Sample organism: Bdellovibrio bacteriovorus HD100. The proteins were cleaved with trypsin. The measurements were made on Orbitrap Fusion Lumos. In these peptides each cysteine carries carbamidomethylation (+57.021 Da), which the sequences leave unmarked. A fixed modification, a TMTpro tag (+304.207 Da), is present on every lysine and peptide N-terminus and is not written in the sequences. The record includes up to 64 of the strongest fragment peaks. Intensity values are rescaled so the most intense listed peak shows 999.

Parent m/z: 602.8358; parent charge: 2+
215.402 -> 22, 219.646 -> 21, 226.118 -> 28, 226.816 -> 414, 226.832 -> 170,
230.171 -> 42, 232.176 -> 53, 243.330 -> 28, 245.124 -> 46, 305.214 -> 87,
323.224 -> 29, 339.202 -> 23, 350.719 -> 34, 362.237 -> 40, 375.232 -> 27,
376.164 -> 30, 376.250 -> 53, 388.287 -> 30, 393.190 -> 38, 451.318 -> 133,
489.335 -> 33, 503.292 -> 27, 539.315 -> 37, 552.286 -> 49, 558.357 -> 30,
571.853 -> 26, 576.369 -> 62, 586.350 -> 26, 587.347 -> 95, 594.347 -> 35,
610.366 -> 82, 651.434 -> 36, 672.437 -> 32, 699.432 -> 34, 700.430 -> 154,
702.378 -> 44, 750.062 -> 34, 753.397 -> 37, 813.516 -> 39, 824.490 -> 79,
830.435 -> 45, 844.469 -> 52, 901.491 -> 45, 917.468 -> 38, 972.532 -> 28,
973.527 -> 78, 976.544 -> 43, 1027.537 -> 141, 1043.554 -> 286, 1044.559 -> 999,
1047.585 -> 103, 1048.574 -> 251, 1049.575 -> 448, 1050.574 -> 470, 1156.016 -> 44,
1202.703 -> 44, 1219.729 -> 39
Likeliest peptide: SFYQSIR
Confidence: good, 90%
Formula: C49[13C]7H86N12[15N]2O15
Mass error: -0.2 ppm
Cleavages seen: 4 of 6
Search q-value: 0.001
Observed mass: 1203.657 Da
Order not shown by the fragments: S1-F2, I6-R7
Annotated peaks: 305.214 [cleaved tag]; 375.232 [y3]; 503.292 [y4]; 539.315 [b2]; 702.378 [b3]; 830.435 [b4]; 917.468 [b5]